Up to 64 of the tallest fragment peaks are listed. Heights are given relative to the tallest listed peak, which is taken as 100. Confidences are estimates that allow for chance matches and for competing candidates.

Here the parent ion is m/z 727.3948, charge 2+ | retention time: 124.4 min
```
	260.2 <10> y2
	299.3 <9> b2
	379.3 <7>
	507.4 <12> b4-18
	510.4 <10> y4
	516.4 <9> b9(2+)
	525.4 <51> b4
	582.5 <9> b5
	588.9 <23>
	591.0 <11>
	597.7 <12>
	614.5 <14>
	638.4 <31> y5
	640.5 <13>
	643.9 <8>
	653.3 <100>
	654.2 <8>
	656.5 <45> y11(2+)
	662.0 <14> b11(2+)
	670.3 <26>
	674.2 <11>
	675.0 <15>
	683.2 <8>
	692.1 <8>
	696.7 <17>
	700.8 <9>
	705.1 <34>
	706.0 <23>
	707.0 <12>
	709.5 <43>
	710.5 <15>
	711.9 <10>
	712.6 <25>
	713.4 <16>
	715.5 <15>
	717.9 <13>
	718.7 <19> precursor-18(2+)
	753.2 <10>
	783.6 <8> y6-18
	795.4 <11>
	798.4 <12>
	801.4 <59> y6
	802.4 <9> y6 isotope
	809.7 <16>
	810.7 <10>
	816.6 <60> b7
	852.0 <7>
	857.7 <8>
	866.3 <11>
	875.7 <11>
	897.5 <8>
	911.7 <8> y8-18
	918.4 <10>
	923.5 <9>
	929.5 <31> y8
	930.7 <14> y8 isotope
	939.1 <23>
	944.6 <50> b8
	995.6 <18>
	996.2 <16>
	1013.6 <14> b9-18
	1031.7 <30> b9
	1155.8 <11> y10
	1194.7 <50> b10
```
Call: (carb)-VRLLGAYQSYQL, fairly confident
Calculated mass: 1452.7725 Da | Matched intensity: 46% | Bonds covered: 10 of 11 | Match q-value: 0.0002 | Source protein: Prephenate dehydratase (pheA, P21203) | Location: 274-285 | Residues the ladder does not order: none

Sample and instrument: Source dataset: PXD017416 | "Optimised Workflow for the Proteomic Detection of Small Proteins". Biological source: Bacillus subtilis subsp. subtilis str. 168. Protease used: trypsin. How were the ions fragmented? By CID. Fragment tolerance: 0.5 m/z.